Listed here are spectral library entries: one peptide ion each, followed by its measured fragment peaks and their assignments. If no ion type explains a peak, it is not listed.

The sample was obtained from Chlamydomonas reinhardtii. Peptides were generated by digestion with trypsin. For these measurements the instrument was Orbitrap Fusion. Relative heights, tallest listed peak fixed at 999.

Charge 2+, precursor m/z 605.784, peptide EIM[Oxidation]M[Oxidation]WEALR
- 215.14, 466 a2
- 359.24, 550 y3
- 372.16, 999 b3-H2O
- 452.72, 473 y7-CH4SO++
- 484.72, 265 y7++
- 488.28, 802 y4
- 674.36, 565 y5
- 705.27, 235 b5-H2O
- 757.40, 303 y6-CH4SO
- 904.43, 206 y7-CH4SO
- 968.43, 235 y7
Confidence: 99%

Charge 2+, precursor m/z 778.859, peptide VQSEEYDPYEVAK
- 136.08, 83 imm Y
- 211.11, 306 b2-NH3
- 216.10, 67 internal-QS
- 217.08, 69 internal-SE
- 228.13, 600 b2
- 315.17, 85 b3
- 317.22, 98 y3
- 346.12, 77 internal-SEE
- 390.17, 127 internal-PYE
- 446.26, 102 y4
- 489.23, 112 internal-PYEV
- 706.38, 999 y6
- 720.31, 90 y12-H2O++
- 821.40, 224 y7
- 984.46, 304 y8
- 1113.50, 129 y9
- 1329.58, 582 y11
Confidence: 99%

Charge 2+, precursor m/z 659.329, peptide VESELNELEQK
- 102.06, 181 imm E
- 129.10, 183 y1-H2O
- 130.09, 70 y1-NH3
- 189.09, 54 internal-ES-CO
- 201.12, 999 a2
- 217.08, 184 internal-ES
- 229.12, 675 b2
- 258.14, 84 y2-NH3
- 275.17, 100 y2
- 330.16, 69 internal-SEL
- 386.20, 230 y3-H2O
- 404.22, 109 y3
- 517.29, 258 y4
- 646.34, 204 y5
- 743.36, 80 y6-NH3
- 760.38, 433 y6
- 873.46, 263 y7
- 1002.51, 79 y8
- 1089.54, 648 y9
Confidence: 99%

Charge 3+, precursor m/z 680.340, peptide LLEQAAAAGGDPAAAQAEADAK
- 141.10, 317 internal-PA-CO
- 143.08, 88 internal-AA
- 147.11, 82 y1
- 169.10, 567 internal-PA
- 199.18, 495 a2
- 200.10, 272 internal-QA
- 200.14, 61 y2-H2O
- 201.09, 70 internal-AE
- 218.15, 588 y2
- 227.18, 344 b2
- 230.08, 215 internal-GGD
- 240.10, 92 internal-EQ-H2O
- 240.13, 441 internal-PAA
- 258.11, 63 internal-EQ
- 271.14, 118 internal-QAA
- 284.12, 65 internal-DPA
- 301.11, 419 internal-AGGD
- 311.17, 123 internal-PAAA
- 333.17, 100 y3
- 356.22, 85 b3
- 371.19, 104 internal-LEQ
- 387.15, 90 internal-AEAD
- 404.22, 420 y4
- 521.76, 393 y11++
- 533.25, 398 y5
- 555.31, 114 b5
- 604.29, 735 y6
- 626.35, 240 b6
- 697.38, 416 b7
- 715.32, 409 y7-NH3
- 732.36, 430 y7
- 768.42, 240 b8
- 803.39, 978 y8
- 874.43, 999 y9
- 945.46, 530 y10
- 997.49, 501 b11
- 1042.52, 631 y11
Confidence: 99%